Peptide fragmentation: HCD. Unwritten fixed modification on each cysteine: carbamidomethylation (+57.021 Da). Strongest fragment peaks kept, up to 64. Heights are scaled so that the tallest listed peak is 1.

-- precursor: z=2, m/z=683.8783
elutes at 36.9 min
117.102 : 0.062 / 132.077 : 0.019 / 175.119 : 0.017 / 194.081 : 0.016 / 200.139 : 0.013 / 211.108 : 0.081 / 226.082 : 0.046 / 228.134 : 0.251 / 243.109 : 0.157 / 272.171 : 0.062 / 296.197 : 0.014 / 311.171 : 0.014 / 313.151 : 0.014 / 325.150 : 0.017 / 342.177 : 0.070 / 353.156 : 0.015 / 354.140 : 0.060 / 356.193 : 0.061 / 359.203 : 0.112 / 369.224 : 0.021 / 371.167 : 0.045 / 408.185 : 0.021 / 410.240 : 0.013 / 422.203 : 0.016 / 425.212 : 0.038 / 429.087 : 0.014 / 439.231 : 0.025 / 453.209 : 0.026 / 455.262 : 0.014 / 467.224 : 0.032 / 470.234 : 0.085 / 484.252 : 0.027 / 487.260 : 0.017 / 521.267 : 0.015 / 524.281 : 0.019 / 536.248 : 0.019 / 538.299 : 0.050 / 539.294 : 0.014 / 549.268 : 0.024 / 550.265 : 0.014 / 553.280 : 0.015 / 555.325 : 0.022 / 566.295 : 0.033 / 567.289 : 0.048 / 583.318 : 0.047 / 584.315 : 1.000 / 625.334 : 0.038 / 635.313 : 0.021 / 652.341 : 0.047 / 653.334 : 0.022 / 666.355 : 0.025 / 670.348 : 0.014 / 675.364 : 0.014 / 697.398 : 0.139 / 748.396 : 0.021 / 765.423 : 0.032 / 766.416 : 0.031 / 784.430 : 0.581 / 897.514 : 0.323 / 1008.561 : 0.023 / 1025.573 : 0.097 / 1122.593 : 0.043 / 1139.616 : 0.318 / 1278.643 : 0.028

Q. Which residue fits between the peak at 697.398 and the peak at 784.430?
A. A gap of 87.032 fits serine (S), residue mass 87.032.

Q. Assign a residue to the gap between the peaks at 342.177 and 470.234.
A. The gap comes to 128.057. The residue that fits is glutamine (Q), residue mass 128.059.

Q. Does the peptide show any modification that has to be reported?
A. No.

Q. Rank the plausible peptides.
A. VQNQLSIPQSPR - near certain

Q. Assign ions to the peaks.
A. 584.315: y5, 784.430: y7, 897.514: y8, 1139.616: y10, 228.134: b2, 243.109: internal QN, 697.398: y6, 359.203: y3, 1025.573: y9, 470.234: b4, 211.108: b2-NH3, 342.177: b3, 272.171: y2, 356.193: internal NQL, 567.289: y5-NH3, 652.341: b6-H2O, 583.318: b5, 371.167: internal QNQ, 1122.593: y10-NH3, 625.334: y11-H2O^2, 566.295: b5-NH3, 765.423: b7-H2O, 484.252: internal QNQL, 453.209: b4-NH3, 555.325: a5, 175.119: y1, 487.260: y4, 325.150: b3-NH3, 675.364: precursor-NH3^2, 670.348: b6, 313.151: internal PQS, 200.139: a2

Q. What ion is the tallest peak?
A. The ion at m/z 584.315 is y5, corresponding to the last 5 residues (PQSPR), charge 1+.

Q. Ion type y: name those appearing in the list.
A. y1, y2, y3, y4, y5, y6, y7, y8, y9 and y10.

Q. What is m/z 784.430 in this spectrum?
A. It is y7 at m/z 784.430: the last 7 residues (SIPQSPR), charge 1+.